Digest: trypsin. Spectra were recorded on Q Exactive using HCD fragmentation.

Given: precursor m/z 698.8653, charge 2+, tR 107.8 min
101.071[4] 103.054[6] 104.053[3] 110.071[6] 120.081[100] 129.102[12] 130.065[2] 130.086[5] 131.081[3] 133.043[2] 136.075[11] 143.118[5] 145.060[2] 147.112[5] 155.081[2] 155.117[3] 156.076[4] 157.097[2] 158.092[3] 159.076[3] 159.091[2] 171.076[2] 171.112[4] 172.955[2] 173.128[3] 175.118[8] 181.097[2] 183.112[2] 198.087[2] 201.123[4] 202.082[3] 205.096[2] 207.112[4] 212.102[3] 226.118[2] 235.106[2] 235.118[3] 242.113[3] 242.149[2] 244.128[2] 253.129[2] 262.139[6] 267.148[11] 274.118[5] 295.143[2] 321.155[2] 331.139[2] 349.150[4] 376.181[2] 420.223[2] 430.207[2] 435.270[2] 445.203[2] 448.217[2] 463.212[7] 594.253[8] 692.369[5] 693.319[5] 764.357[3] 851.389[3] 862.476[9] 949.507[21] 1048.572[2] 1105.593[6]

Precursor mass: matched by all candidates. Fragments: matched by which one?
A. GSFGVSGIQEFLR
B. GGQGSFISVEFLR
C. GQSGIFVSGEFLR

A = GSFGVSGIQEFLR.

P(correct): 99%
Fragment matches:
ion	m/z
imm. Q	101.07
imm. F	120.08
internal GV-CO	129.10
internal GI-CO	143.12
b2	145.06
internal GV	157.10
y1-NH3	158.09
internal GI	171.11
y1	175.12
internal FG	205.10
internal SF-CO	207.11
internal GVS-H2O	226.12
internal SF	235.11
internal IQ	242.15
internal GVS	244.13
b3-H2O	274.12
a4	321.16
b4-H2O	331.14
b4	349.15
a5	420.22
b5-H2O	430.21
y3	435.27
b5	448.22
y5	692.37
y7	862.48
y8	949.51
y9	1048.57
y10	1105.59